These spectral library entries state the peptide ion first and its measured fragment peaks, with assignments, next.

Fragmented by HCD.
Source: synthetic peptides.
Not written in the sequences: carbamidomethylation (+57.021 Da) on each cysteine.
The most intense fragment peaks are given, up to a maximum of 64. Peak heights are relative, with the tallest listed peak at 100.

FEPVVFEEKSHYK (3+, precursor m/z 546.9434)
```
[110.071,3] Imm-H
[120.081,100] Imm-F
[129.102,12] y1-H2O
[130.086,4] y1-NH3
[136.076,5] Imm-Y
[147.113,7] y1
[169.134,58] int(PV-CO)
[171.149,7] int(VV-CO)
[175.119,2]
[186.091,12]
[197.128,52] int(PV)
[199.145,3] int(VV)
[204.102,3]
[219.149,8] int(VF-CO)
[225.098,5] int(SH)
[231.113,2]
[240.134,3]
[247.144,6] int(VF)
[249.123,67] a2
[277.118,18] b2
[280.165,2]
[292.165,2] y2-H2O
[296.197,15] int(PVV)
[301.129,4] int(HY)
[310.176,12] y2
[376.187,2] int(VFE)
[379.236,2]
[387.200,3] y6-H2O^2+
[388.160,5] int(SHY)
[406.163,3] int(FEE)
[415.270,2]
[443.267,2] int(PVVF)
[447.236,9] y3
[451.721,2] y7-H2O^2+
[454.906,2] y11^3+
[482.235,2] int(EKSH)
[516.256,4] y4-H2O
[534.265,23] y4
[572.307,2] b5
[583.796,8] y9^2+
[599.303,3]
[611.279,2]
[633.329,4] y10^2+
[645.296,2]
[662.363,6] y5
[681.856,4] y11^2+
[720.355,1]
[730.352,2]
[758.346,3]
[773.396,2] y6-H2O
[774.344,2]
[791.405,7] y6
[829.426,2]
[857.417,2]
[893.413,2]
[902.436,3] y7-H2O
[903.422,2] y7-NH3
[920.449,8] y7
[921.433,6]
[922.423,3]
[1020.478,3]
[1067.516,15] y8
[1166.584,9] y9
[1265.653,2] y10
```
Match confidence: 99%